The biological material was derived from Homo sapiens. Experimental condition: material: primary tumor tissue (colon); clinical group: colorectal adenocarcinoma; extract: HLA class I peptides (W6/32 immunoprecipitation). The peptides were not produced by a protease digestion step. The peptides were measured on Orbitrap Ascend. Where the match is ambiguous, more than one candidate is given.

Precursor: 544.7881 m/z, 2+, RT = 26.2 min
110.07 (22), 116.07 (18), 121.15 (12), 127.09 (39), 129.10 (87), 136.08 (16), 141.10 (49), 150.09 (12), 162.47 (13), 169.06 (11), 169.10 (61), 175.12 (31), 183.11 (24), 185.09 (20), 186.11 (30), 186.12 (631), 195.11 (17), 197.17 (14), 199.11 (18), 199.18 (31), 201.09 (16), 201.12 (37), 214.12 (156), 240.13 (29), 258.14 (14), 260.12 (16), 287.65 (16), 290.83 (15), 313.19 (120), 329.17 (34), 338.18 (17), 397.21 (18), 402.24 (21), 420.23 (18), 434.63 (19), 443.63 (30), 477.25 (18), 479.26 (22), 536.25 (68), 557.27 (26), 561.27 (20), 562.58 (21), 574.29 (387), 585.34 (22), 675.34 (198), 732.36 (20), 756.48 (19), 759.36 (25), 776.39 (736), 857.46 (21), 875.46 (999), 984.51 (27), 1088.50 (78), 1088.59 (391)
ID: NVVTTPSTNR, 0.99
Modifications: none; Elemental formula: C44H77N15O17; Calculated monoisotopic mass: 1087.5622 Da; Error: -0.5 ppm; Intensity explained: 73%; From protein: Ankyrin repeat and KH domain-containing protein 1 (ANKHD1, Q8IWZ3); Position in protein: 1534-1543; Precursor neutral mass: 1087.562 Da; Residues the ladder does not order: N1-V2, S7-N9
Fragment ions:
| m/z | ion |
|---|---|
| 175.12 | y1 |
| 477.25 | y4 |
| 574.29 | y5 |
| 287.65 | y5²⁺ |
| 675.34 | y6 |
| 338.18 | y6²⁺ |
| 776.39 | y7 |
| 875.46 | y8 |
| 214.12 | b2 |
| 313.19 | b3 |
| 557.27 | y5-NH3 |
| 329.17 | y6-H2O²⁺ |
| 759.36 | y7-NH3 |
| 479.26 | y9-NH3²⁺ |
| 397.21 | b4-NH3 |
| 186.12 | a2 |
| 183.11 | internal VT-H2O |
| 185.09 | internal PS |
| 199.11 | internal TP |
| 201.12 | internal VT |